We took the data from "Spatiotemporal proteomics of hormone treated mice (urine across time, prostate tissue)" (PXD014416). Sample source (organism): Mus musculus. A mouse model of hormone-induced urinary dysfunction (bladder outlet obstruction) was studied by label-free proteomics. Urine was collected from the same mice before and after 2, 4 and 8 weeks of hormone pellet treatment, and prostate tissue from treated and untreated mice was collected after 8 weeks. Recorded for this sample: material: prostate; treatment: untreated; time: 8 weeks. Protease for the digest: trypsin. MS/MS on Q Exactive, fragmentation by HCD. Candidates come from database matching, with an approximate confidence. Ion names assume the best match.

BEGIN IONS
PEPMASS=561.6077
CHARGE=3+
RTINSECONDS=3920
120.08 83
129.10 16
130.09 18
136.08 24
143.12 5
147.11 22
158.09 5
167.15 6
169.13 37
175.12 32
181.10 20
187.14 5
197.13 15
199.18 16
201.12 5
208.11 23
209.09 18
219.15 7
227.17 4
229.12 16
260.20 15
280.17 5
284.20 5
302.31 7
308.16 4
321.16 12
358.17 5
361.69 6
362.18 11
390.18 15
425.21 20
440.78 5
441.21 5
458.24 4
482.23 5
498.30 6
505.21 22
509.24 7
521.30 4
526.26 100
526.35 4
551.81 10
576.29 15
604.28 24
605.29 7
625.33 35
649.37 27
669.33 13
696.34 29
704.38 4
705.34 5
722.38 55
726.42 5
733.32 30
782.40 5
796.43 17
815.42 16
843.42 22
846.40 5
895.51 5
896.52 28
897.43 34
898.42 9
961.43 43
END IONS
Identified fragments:
m/z 175.12: y1
m/z 425.21: y3
m/z 526.26: y4
m/z 625.33: y5
m/z 722.38: y6
m/z 361.69: y6(2+)
m/z 505.21: b4
m/z 604.28: b5
m/z 733.32: b6
m/z 846.40: b7
m/z 961.43: b8
m/z 158.09: y1-NH3
m/z 321.16: y2-NH3
m/z 441.21: b4-CH4SO
m/z 576.29: a5
m/z 136.08: imm(Y)
Call: PPYM[Oxidation]VELDPVTSYR, probability 0.75 or P[Oxidation]PYMVELDPVTSYR, probability 0.10 or PP[Oxidation]YMVELDPVTSYR, probability 0.10